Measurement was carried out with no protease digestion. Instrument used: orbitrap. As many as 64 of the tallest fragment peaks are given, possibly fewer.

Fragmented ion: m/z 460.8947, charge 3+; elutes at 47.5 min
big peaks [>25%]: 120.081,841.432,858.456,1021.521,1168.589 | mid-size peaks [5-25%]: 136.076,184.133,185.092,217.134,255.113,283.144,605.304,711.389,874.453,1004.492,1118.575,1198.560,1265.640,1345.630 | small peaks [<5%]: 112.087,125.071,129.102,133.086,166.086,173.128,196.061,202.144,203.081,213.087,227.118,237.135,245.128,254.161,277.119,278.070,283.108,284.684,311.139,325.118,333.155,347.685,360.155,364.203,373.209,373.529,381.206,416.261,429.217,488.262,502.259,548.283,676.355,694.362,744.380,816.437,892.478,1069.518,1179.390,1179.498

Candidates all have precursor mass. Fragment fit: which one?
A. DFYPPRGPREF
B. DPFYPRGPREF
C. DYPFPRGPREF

B fits best.

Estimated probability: 0.99
Explained peaks: 1168.589 y9 | 1021.521 y8 | 858.456 y7 | 841.432 y7-NH3 | 120.081 immonium F | 136.076 immonium Y | 185.092 a2 | 283.144 internal FY-CO | 1265.640 y10 | 605.304 y5 | 1004.492 y8-NH3 | 1198.560 b10-NH3 | 217.134 internal PF-CO | 213.087 b2 | 744.380 y6-NH3 | 1069.518 b9-NH3 | 245.128 internal PF | 166.086 y1 | 502.259 y8-H2O++ | 548.283 y4 | 112.087 immonium R-NH3 | 277.119 y2-H2O | 254.161 internal PR | 311.139 internal FY | 360.155 b3 | 381.206 y6++